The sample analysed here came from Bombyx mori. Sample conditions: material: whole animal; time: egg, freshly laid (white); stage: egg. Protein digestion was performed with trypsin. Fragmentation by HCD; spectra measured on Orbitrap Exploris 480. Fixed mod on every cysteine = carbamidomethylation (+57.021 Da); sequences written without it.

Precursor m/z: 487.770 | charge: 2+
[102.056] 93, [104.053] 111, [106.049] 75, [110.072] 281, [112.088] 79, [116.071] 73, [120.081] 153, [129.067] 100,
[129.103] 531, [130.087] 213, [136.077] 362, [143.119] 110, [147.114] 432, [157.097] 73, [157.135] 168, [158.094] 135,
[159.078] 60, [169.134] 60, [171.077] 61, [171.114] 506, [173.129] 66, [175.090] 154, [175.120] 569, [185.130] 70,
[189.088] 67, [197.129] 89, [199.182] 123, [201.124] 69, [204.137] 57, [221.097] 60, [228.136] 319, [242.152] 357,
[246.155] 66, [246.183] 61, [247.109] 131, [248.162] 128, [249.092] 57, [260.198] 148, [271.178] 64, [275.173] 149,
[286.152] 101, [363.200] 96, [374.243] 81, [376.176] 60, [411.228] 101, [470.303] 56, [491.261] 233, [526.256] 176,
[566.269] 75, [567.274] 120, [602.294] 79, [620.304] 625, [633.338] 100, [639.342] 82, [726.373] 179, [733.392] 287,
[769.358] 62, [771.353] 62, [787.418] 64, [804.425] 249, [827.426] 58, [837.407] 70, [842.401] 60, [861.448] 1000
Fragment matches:
  102.056 imm E
  112.088 imm R-17
  129.067 internal GA
  143.119 a(2)
  157.135 internal AI-28
  158.094 y(1)-17
  171.077 internal ST-18
  171.114 b(2)
  175.120 y(1)
  185.130 internal AI
  189.088 internal ST
  242.152 b(3)
  363.200 y(3)
  491.261 y(4)
  602.294 y(5)-18
  620.304 y(5)
  733.392 y(6)
  804.425 y(7)
  861.448 y(8)
Call: IGAIEQSTR
Reliability: very strong
Other possibilities: none in contention
Modified residues: none; Chemical formula: C40H71N13O15; Calculated monoisotopic mass: 973.5193 Da; Intensity explained: 46%; Backbone bonds with an ion: 7 of 8; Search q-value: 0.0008; Measured neutral mass: 973.525 Da; Stretches of unproven order: S7-T8
Probably mixed in: M[Oxidation]TSIDYTK, charge 2, m/z 487.73; its peaks: y(1) 147.114, y(2) 248.162, b(2) 249.092, y(3) 411.228, y(4) 526.256, y(5) 639.342, y(6) 726.373, y(7) 827.426